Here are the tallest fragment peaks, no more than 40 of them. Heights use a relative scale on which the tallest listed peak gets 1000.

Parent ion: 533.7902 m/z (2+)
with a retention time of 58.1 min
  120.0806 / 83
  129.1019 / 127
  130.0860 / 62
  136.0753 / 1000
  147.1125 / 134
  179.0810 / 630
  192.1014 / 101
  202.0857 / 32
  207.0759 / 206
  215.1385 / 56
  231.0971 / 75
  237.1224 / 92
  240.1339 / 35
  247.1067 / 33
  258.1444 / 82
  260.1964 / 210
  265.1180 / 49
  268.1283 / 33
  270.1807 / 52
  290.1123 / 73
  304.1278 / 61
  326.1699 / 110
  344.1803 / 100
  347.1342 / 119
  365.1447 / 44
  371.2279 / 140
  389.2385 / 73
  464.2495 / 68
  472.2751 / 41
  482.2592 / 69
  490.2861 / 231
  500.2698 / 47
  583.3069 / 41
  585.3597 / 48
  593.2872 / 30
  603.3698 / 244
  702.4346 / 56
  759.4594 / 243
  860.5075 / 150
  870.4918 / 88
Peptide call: (carb)-YTGVLTELK [high]
Mods: carbamylation on the N-terminus; Formula: C48H79N11O16; Backbone bonds with an ion: 8 of 8; Protein: Glycine dehydrogenase (decarboxylating), mitochondrial (GLDC, P23378); Residues: 239-247; Taxon: Homo sapiens; Measured neutral mass: 1065.566 Da
Peaks accounted for: y1 147.1125, y2 260.1964, y3 389.2385, y4 490.2861, y5 603.3698, y6 702.4346, y7 759.4594, y8 860.5075, b1 207.0759, b3 365.1447, y1-H2O 129.1019, y1-NH3 130.0860, y3-H2O 371.2279, y4-H2O 472.2751, y5-H2O 585.3597, b2-H2O 290.1123, b3-H2O 347.1342, a1 179.0810, internal LT 215.1385, internal TE 231.0971, internal TGV-H2O 240.1339, internal TGV 258.1444, internal GVL 270.1807, internal LTE-H2O 326.1699, internal LTE 344.1803, imm. Y 136.0753

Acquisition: The material is from Homo sapiens. The sample: clinical group: histologically normal; time: adult; material: liver; extract: basic reversed-phase peptide fractionation; method: basic reversed-phase fractionation, LTQ Orbitrap Velos; fraction: 10. Peptides were generated by digestion with trypsin. Peptide fragmentation: HCD.